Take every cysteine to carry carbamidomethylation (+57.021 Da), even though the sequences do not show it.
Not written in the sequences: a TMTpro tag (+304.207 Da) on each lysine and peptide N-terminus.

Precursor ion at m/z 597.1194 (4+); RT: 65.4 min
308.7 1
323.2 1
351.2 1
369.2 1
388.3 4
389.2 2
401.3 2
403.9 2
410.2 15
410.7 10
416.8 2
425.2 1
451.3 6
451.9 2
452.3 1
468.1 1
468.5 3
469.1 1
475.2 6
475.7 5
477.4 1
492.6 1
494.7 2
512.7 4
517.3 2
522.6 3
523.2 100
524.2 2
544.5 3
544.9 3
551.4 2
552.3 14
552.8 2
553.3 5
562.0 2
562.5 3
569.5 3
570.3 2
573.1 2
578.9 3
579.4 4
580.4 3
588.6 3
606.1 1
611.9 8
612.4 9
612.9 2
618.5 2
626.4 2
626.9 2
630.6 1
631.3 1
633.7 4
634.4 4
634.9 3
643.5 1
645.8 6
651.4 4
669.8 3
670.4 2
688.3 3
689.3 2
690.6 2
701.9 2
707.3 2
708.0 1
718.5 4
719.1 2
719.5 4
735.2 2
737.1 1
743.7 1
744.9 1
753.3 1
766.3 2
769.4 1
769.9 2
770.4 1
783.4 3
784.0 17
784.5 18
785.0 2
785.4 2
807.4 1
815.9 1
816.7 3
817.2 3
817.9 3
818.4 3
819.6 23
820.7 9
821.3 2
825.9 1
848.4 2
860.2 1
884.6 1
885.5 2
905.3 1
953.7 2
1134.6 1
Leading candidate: DLTTITGQKPAVTK (0.99)
Precursor mass error: +1.0 ppm
Intensity explained: 44%
Bond coverage: 5 of 13
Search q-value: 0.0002
Organism: Streptomyces formicae
Order not fixed by the main ion series: D1-G7, Q8-K9, P10-A11
Ions assigned: 451.3 y1 +K; 552.3 y2 +T; 651.4 y3 +V; 819.6 y5 +PA; 410.2 y5++; 690.6 y7++ +QK; 784.0 b9++; 523.2 b9+++; 820.7 y5 iso1

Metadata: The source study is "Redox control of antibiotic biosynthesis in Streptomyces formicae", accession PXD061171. Source organism: Streptomyces formicae. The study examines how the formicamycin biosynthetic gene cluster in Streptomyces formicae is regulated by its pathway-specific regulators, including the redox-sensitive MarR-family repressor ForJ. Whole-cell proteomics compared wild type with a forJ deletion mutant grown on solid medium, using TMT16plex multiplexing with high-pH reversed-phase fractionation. The sample: material: whole-cell biomass; medium: SFM agar; time: 5 days growth. For digestion, trypsin was used. Instrument: Orbitrap Eclipse; fragmentation: CID. Fragments were measured at unit resolution, so match them within 0.5 m/z.